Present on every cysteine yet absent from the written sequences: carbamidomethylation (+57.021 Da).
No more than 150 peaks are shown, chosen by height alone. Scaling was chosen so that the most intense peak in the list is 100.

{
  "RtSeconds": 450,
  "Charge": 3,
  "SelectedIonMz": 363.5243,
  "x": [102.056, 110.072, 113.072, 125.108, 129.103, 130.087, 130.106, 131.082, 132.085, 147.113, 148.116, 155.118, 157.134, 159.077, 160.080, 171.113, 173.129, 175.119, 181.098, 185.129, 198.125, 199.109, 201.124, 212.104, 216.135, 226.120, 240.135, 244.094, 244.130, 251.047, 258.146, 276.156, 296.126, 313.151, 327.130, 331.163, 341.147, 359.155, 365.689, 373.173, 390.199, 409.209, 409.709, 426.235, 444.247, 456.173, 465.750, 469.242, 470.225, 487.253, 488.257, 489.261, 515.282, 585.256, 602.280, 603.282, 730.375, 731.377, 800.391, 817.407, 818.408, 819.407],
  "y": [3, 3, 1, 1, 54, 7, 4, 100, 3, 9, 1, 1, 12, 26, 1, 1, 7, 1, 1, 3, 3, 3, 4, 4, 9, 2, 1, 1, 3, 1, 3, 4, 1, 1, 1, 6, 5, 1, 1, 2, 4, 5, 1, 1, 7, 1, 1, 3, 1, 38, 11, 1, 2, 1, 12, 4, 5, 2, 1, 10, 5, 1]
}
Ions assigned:
102.056	immonium E
131.082	a2+
132.085	a2+ iso1
159.077	b2+
160.080	b2+ iso1
175.119	y1+
409.209	y7++
409.709	y7++ iso1
465.750	y8++
730.375	b7+
731.377	b7+ iso1
800.391	y7-NH3+
817.407	b8+
818.408	b8+ iso1
819.407	b8+ iso2
Ranked matches:
* ASLTELDSPR	fairly confident
Modifications: none
Theoretical neutral mass: 1087.5510 Da
Bonds covered: 5 of 9
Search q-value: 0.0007
Species: Homo sapiens

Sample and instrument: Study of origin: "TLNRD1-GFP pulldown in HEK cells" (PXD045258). The sample originates from Homo sapiens. The sample: strain: HEK293T; material: cell lysate; genotype: transient expression of GFP-TLNRD1; treatment: GFP-TLNRD1 bait; medium: DMEM with 10% fetal bovine serum; extract: GFP-Trap pulldown. Digestion was done with trypsin. Acquisition: HCD on Orbitrap Fusion Lumos.